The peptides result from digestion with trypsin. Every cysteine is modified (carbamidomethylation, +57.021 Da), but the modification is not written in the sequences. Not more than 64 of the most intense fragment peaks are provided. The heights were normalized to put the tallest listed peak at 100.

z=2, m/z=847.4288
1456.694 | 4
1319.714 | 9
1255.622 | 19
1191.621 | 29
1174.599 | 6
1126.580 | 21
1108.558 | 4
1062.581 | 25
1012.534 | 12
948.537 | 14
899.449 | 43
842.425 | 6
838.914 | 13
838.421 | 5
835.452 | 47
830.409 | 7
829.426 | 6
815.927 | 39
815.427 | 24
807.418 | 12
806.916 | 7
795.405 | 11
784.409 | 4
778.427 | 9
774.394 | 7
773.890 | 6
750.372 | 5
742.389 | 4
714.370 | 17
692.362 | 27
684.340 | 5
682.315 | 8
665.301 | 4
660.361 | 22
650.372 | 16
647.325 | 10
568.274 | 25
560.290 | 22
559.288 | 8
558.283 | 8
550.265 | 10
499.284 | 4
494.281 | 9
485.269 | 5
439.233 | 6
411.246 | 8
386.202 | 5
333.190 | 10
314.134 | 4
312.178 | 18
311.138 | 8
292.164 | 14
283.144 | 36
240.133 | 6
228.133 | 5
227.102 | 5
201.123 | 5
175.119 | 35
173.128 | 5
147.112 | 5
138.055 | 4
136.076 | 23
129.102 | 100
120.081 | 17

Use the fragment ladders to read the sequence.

The neutral mass of the precursor (m/z 847.4288, 2+) is 1692.843 Da.

Here is the y series, read from the C-terminus and starting from water plus a proton (19.018):
y1 175.119: +156.101 = R
y2 312.178: +137.059 = H
y3 411.246: +99.068 = V
y4 558.283: +147.037 = M(+15.99)
y(n) 714.370: +156.087 = a gap (could be R, or G + V, in either order)
y(n) 842.425: +128.055 = Q
y(n) 899.449: +57.024 = G
y(n) 1012.534: +113.085 = L/I
y(n) 1126.580: +114.046 = N
y(n) 1255.622: +129.042 = E
From: last y ion; to: whole peptide (MH+); difference: 438.23 = an open gap

For the b series, read from the N-terminus and start from a proton (1.007):
b2 311.138: +310.131 = a gap (could be F + Y, in either order)
b3 439.233: +128.095 = K
b4 568.274: +129.041 = E
b5 682.315: +114.041 = N
b6 795.405: +113.090 = L/I

These singly charged ions give only part of the sequence: <gap 310.131>KENLGQ<gap 156.087>M[Oxidation]VHR. Any L could be I.

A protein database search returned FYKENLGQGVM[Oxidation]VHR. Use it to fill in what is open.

FY weighs 310.132, for the gap of 310.131.
GV weighs 156.090, for the gap of 156.087.
Total: 1692.841 Da calculated, 1692.843 Da from the precursor.

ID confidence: very strong
What each peak is: 120.081 [immonium F], 136.076 [immonium Y], 175.119 [y1+], 228.133 [int. NL], 283.144 [a2+], 292.164 [int. YK], 311.138 [b2+], 312.178 [y2+], 411.246 [y3+], 439.233 [b3+], 485.269 [int. KENL], 494.281 [y4-CH4SO+], 550.265 [b4-H2O+], 558.283 [y4+], 568.274 [b4+], 650.372 [y6-CH4SO+], 660.361 [y12-CH4SO++], 665.301 [b5-NH3+], 682.315 [b5+], 692.362 [y12++], 714.370 [y6+], 773.890 [y13++], 774.394 [y13++ iso1], 778.427 [y7-CH4SO+], 795.405 [b6+], 815.427 [prec-CH4SO++], 815.927 [prec-CH4SO++ iso1], 835.452 [y8-CH4SO+], 838.421 [prec-H2O++], 838.914 [prec-NH3++], 842.425 [y7+], 899.449 [y8+], 948.537 [y9-CH4SO+], 1012.534 [y9+], 1062.581 [y10-CH4SO+], 1126.580 [y10+], 1191.621 [y11-CH4SO+], 1255.622 [y11+], 1319.714 [y12-CH4SO+]